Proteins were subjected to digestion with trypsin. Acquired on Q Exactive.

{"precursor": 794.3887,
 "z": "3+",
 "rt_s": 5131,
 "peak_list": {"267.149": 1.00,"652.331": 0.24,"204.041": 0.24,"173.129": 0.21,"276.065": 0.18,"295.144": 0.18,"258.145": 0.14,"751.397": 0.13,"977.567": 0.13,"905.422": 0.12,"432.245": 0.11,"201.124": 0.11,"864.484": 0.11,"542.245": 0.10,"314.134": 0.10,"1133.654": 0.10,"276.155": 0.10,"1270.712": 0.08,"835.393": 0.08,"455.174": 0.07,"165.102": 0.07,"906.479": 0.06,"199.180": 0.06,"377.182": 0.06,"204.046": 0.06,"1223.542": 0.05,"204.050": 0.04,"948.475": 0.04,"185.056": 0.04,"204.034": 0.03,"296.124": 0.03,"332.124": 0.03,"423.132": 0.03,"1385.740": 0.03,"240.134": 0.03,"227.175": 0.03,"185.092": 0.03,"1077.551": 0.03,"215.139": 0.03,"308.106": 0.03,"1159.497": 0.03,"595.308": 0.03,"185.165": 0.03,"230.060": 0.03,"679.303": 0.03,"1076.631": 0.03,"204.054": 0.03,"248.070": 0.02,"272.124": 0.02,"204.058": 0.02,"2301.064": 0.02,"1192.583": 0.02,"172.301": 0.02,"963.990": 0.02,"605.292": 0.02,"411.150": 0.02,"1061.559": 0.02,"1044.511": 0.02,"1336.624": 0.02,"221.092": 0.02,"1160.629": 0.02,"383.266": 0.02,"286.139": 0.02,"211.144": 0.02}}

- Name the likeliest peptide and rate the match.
  - FFC(cam)DPSELDHGVLIVGYGVEK (confidence 0.99)

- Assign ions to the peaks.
  185.092 int(PS), 199.180 int(LI-CO), 221.092 int(GY), 227.175 int(LI), 248.070 int(C(cam)D-CO), 258.145 y2-H2O, 267.149 a2, 276.065 int(C(cam)D), 276.155 y2, 286.139 int(GVE), 295.144 b2, 296.124 int(PSE-H2O), 308.106 int(FC(cam)), 314.134 int(PSE), 377.182 int(VGYG), 383.266 int(GVLI), 423.132 int(FC(cam)D), 432.245 y4, 455.174 b3, 542.245 int(PSELD), 595.308 y5, 652.331 y6, 679.303 int(PSELDH), 751.397 y7, 864.484 y8, 906.479 y17++, 963.990 y18++, 977.567 y9, 1076.631 y10, 1133.654 y11, 1270.712 y12, 1385.740 y13

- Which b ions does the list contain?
  b2 and b3.

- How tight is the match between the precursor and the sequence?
  The mass error is +1.4 ppm, as the calculated m/z is 794.3876.

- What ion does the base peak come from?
  Assignment for m/z 267.149: a2, i.e. the first 2 residues (FF), charge 1+, minus CO.